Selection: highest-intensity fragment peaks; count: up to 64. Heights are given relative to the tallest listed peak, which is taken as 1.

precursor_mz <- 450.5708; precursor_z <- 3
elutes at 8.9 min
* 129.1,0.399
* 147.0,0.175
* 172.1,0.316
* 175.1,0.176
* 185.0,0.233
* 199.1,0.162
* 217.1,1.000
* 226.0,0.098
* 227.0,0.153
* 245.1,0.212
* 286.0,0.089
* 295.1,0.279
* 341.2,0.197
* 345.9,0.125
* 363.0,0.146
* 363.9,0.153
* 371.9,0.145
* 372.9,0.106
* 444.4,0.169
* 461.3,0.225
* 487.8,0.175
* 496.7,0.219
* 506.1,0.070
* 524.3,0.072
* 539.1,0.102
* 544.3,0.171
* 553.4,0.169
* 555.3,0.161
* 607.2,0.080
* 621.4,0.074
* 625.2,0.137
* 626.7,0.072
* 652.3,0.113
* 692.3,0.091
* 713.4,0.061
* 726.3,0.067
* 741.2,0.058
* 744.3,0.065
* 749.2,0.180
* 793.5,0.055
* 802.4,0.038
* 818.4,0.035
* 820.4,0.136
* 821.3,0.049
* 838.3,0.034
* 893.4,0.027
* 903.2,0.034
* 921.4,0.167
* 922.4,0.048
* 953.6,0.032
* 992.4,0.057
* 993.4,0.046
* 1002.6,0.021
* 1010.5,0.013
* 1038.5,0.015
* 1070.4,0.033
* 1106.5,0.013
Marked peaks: 147.0 y1 +K, 341.2 y3 +HG, 555.3 y5 +VD, 692.3 y6 +H, 749.2 y7 +G, 820.4 y8 +A, 921.4 y9 +T, 461.3 y9^2+, 992.4 y10 +A, 496.7 y10^2+, 553.4 y11^2+ +I, 245.1 b2 +MI, 129.1 y1-H2O, 802.4 y8-H2O, 487.8 y10-H2O^2+, 544.3 y11-H2O^2+, 227.0 b2-H2O, 217.1 a2, 821.3 y8 M+1, 922.4 y9 M+1
Match: MIIATAGHVDHGK
Probability correct: 99%
Modifications: none
Theoretical neutral mass: 1348.6922 Da
Cleavages seen: 9 of 12
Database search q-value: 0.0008
Neutral mass: 1348.691 Da
Order taken from the database: M1-I2, V9-D10, H11-G12

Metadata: Digestion protease: trypsin. Acquisition: HCD on Orbitrap Fusion. Fragment masses are of low resolution, good to about 0.5 m/z.